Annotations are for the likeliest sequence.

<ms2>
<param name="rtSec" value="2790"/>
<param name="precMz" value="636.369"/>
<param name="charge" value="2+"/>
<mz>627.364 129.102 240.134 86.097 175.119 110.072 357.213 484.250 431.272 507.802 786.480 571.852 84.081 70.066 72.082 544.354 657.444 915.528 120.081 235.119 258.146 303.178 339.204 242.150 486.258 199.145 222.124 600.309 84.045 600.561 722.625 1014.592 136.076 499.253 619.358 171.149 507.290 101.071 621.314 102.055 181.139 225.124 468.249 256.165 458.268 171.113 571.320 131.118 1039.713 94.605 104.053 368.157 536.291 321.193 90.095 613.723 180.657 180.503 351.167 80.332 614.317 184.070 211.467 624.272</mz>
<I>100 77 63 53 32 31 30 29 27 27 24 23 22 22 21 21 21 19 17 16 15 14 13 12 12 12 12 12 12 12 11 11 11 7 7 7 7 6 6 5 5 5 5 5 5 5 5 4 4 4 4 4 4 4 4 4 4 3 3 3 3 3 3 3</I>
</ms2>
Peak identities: y1 (175.119); y2 (303.178); y3 (431.272); y4 (544.354); y5 (657.444); y6 (786.480); y7 (915.528); y7++ (458.268); y8 (1014.592); y8++ (507.802); y9++ (571.852); b2 (258.146); b3 (357.213); b4 (486.258); b2-H2O (240.134); b3-H2O (339.204); b4-H2O (468.249); a1 (102.055); parent-H2O++ (627.364); Imm-V (72.082); Imm-E-H2O (84.045); Imm-K-NH3 (84.081); Imm-L/I (86.097); Imm-Q (101.071)
Leading candidate: EKVEELIKQR [very strong, 99%]
Modified residues: none
Chemical formula: C55H98N16O18
Theoretical neutral mass: 1270.7245 Da
Explained intensity: 60%
Backbone bonds with an ion: 9 of 9
Protein's organism: Homo sapiens
Order not fixed by the main ion series: none

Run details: Sample organism: Homo sapiens. The sample: strain: U2OS; material: cells; method: SILAC labelling, Q Exactive. The peptides come from proteins digested with trypsin. Fragmentation = HCD.